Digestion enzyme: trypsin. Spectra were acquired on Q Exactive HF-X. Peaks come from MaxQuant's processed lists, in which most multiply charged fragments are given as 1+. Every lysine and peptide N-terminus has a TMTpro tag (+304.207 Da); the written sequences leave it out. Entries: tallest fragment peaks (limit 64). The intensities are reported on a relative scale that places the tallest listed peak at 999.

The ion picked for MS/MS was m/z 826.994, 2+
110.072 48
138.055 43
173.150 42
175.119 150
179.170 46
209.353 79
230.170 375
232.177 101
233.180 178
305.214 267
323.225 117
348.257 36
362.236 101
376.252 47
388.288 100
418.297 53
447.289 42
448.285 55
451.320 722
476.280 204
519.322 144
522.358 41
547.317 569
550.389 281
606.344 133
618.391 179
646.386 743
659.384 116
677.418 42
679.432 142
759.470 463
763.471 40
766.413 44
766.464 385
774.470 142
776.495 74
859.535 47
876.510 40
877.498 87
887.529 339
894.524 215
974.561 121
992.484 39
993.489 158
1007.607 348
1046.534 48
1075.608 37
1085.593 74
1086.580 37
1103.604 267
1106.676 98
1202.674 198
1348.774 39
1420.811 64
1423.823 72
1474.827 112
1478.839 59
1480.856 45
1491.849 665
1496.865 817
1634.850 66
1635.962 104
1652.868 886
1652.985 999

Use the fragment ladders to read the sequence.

The neutral mass is 1651.973 Da for the 2+ precursor at m/z 826.994.

For the y series, read from the C-terminus and start from water plus a proton (19.018):
y1 451.320: +432.302 = K(+304.21)
y2 550.389: +99.069 = V
y3 679.432: +129.043 = a mass that would fit E
y4 766.464: +87.032 = S
y5 894.524: +128.060 = Q
y6 1007.607: +113.083 = L/I
y7 1106.676: +99.069 = V
Gap from the last y ion to MH+: 546.30 = a gap, perhaps N + Q, after taking off the terminal +304.21

Here is the b series, read from the N-terminus and starting from a proton (1.007):
b1 362.236: +361.229 = G with the terminal +304.21
b2 476.280: +114.044 = N
b3 547.317: +71.037 = A
b4 646.386: +99.069 = V
b5 759.470: +113.084 = L/I
b6 887.529: +128.059 = Q
b7 974.561: +87.032 = S
b8 1103.604: +129.043 = a mass that would fit E
b9 1202.674: +99.070 = V
From: last b ion; to: whole peptide (MH+ - H2O); difference: 432.30 = K(+304.21)

These steps get as far as GNAVLQS[gap 129.043]VK, leaving the gaps open. Mass does not tell L from I, so L stands for either.

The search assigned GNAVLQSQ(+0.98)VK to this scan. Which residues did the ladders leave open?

129.043 = Q(+0.98) (calculated 129.043)
Calculated mass 1651.975 Da; observed 1651.973 Da.

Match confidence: 99%
Explained peaks: parent (1652.985) | b4 (646.386) | y1 (451.320) | b3 (547.317) | b5 (759.470) | y4 (766.464) | y6 (1007.607) | b6 (887.529) | y2 (550.389) | cleaved tag (305.214) | b8 (1103.604) | y5 (894.524) | b2 (476.280) | b9 (1202.674) | a4 (618.391) | a3 (519.322) | y3 (679.432) | b7 (974.561) | b1 (362.236) | y7 (1106.676) | y5-NH3 (877.498) | b8-H2O (1085.593) | a2 (448.285) | a6 (859.535) | y5-H2O (876.510) | a8 (1075.608) | b8-NH3 (1086.580)